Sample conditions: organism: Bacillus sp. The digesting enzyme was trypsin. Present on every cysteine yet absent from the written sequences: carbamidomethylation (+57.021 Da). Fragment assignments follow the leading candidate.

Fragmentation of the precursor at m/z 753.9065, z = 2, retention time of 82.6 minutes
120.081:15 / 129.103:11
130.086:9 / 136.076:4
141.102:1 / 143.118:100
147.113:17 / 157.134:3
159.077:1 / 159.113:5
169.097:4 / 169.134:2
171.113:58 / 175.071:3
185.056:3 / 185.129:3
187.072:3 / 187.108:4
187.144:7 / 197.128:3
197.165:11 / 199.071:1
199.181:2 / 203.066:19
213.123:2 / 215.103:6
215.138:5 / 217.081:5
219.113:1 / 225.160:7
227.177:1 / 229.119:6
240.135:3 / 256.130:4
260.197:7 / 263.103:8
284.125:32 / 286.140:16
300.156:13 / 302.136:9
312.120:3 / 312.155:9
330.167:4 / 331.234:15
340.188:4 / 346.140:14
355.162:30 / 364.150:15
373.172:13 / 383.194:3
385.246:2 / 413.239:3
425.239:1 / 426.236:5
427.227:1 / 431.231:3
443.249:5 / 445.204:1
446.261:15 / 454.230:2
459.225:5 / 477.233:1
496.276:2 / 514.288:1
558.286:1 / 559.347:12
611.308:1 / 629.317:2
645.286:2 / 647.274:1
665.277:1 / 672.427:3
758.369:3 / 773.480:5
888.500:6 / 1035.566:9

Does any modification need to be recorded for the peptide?
The answer is no.

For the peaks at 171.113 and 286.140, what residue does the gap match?
Gap: 115.027 | Match: aspartate (D) | Residue mass: 115.027

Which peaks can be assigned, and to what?
m/z 120.081: immonium F
m/z 129.103: y1-H2O
m/z 130.086: y1-NH3
m/z 143.118: a2
m/z 147.113: y1
m/z 157.134: int. AL-CO
m/z 159.077: int. DA-CO
m/z 159.113: int. SV-CO
m/z 169.097: int. SV-H2O
m/z 171.113: b2
m/z 175.071: int. DS-CO
m/z 185.056: int. DS-H2O
m/z 185.129: int. AL
m/z 187.072: int. DA
m/z 187.108: int. SV
m/z 187.144: int. TI-CO
m/z 197.128: int. TI-H2O
m/z 199.071: int. DT-H2O
m/z 199.181: int. IL-CO
m/z 203.066: int. DS
m/z 215.103: int. VD
m/z 215.138: int. TI
m/z 217.081: int. DT
m/z 227.177: int. IL
m/z 229.119: int. LD
m/z 260.197: y2
m/z 263.103: int. FD
m/z 284.125: int. VDS-H2O
m/z 286.140: b3
m/z 300.156: int. LDA
m/z 302.136: int. VDS
m/z 312.155: int. DTI-H2O
m/z 330.167: int. DTI
m/z 331.234: y3
m/z 346.140: int. FDT-H2O
m/z 355.162: b4-H2O
m/z 364.150: int. FDT
m/z 373.172: b4
m/z 413.239: int. ILDA
m/z 443.249: int. DTIL
m/z 446.261: y4
m/z 454.230: b5-H2O
m/z 477.233: int. FDTI
m/z 559.347: y5
m/z 672.427: y6
m/z 773.480: y7
m/z 888.500: y8
m/z 1035.566: y9

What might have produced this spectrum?
AVDSVFDTILDALK
Match probability: 99%
Other possibilities: none

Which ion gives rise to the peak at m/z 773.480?
The peak at m/z 773.480 belongs to y7, i.e. the last 7 residues (TILDALK), charge 1+.